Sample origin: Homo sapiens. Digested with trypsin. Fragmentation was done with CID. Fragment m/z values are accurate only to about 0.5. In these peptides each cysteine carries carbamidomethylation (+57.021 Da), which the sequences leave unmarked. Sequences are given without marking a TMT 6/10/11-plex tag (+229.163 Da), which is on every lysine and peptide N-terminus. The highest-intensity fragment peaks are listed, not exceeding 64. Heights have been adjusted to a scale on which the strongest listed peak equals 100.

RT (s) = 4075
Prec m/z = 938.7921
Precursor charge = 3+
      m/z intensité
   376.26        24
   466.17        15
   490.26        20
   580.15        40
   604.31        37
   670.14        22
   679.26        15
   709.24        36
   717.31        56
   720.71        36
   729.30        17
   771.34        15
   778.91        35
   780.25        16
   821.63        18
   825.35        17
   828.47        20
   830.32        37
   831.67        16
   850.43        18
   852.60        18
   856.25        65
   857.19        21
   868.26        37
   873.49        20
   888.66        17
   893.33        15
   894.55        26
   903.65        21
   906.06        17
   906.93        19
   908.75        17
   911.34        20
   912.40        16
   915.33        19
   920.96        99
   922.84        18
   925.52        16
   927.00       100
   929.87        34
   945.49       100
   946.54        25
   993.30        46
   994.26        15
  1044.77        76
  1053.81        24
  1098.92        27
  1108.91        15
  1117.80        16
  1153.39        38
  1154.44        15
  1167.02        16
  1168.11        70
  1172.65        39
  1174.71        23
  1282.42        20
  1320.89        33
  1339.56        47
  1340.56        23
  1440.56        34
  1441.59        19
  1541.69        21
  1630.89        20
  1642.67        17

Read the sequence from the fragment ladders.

The 3+ precursor at m/z 938.7921 corresponds to a neutral mass of 2813.354 Da.

Starting from water plus a proton (19.018), the y series reads from the C-terminus:
y(n) 466.17: +447.15 = an unresolved gap
y(n) 580.15: +113.98 = N
y(n) 709.24: +129.09 = E
y(n) 856.25: +147.01 = F
y(n) 993.30: +137.05 = H
y(n) 1153.39: +160.09 = C(+57.02)
y(n) 1282.42: +129.03 = E
y(n) 1339.56: +57.14 = G
y(n) 1440.56: +101.00 = T
y(n) 1541.69: +101.13 = T
y(n) 1642.67: +100.98 = T
Remainder from the last y ion to MH+: 1171.69 = an unresolved gap

b series, N-terminal residue first, counted from a proton (1.007):
b2 490.26: +489.25 = perhaps E + M, or F + L/I, or L/I + M(+15.99), or P + Y, after taking off the terminal +229.16 (order unknown)
b3 604.31: +114.05 = N
b4 717.31: +113.00 = L/I
b5 830.32: +113.01 = L/I
b6 945.49: +115.17 = D
b8 1172.65: +227.16 = perhaps A + R, or L/I + N, or Q + V (order unknown)

Partial sequence: (489.25 Da)NLLD(227.16 Da)TTTGECHFEN(447.15 Da). L = Leu or Ile.

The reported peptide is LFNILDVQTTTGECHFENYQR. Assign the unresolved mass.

489.25: (tmt)-LF, 489.315 by calculation
227.16: VQ, 227.127 by calculation
447.15: YQR, 447.223 by calculation
The peptide's calculated mass is 2813.365 Da.

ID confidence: confident
Matched peaks:
ion	m/z
y3	466.17
y4	580.15
y5	709.24
y6	856.25
y7	993.30
y8	1153.39
y9	1282.42
y10	1339.56
y10++	670.14
y11	1440.56
y11++	720.71
y12	1541.69
y12++	771.34
y13	1642.67
y13++	821.63
b2	490.26
b3	604.31
b4	717.31
b5	830.32
b6	945.49
b8	1172.65
b13++	831.67
b14++	911.34
b16++	1053.81
b17++	1117.80
b20++	1320.89
b11-H2O++	729.30
b7 or b16-H2O++	1044.77
y6 isotope	857.19
b6 isotope	946.54
y7 isotope	994.26
y8 isotope	1154.44
y10 isotope	1340.56
y11 isotope	1441.59